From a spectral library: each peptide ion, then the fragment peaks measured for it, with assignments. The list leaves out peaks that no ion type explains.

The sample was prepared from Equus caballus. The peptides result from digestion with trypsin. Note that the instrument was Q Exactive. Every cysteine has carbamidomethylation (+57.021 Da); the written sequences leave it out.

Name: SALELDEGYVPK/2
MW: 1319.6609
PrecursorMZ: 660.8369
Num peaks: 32
130.0865 14 y1-NH3
131.0817 38 a2
136.0759 36 imm. Y
147.1129 26 y1
157.1337 9 int(AL-CO)
159.0765 38 b2
169.1338 6 int(VP-CO)
185.1287 6 int(AL)
197.1288 7 int(VP)
215.1393 28 int(LE-CO)
221.0925 4 int(GY)
225.1237 4 int(LE-H2O)
226.1552 19 y2-H2O
227.1393 16 y2-NH3
229.1187 4 int(LD)
243.1341 34 int(LE)
244.1657 100 y2
245.0770 9 int(DE)
254.1498 7 b3-H2O
272.1603 27 b3
302.0983 16 int(DEG)
314.1716 3 int(ALE)
343.2340 15 y3
350.1353 8 int(EGY)
383.1927 5 b4-H2O
401.2029 8 b4
465.1617 12 int(DEGY)
563.3184 7 y5
692.3608 8 y6
807.3870 11 y7
920.4731 15 y8
1049.5150 7 y9
Reliability: very high, 99%

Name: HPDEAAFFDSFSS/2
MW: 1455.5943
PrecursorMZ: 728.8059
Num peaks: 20
175.0712 45 y2-H2O
193.0820 89 y2
203.0665 19 int(DS)
207.1131 61 int(SF-CO)
213.0867 17 int(PD)
235.1076 53 int(SF)
235.1193 57 b2
263.1026 41 int(FD)
322.1396 21 y3-H2O
332.1351 41 b3-H2O
350.1346 21 int(FDS)
410.1712 18 int(FFD)
479.1897 18 b4
550.2275 16 b5
603.2523 18 b6-H2O
621.2643 71 b6
768.3297 100 b7
1012.4140 25 b9-H2O
1099.4469 30 b10-H2O
1117.4504 19 b10
Reliability: very high, 99%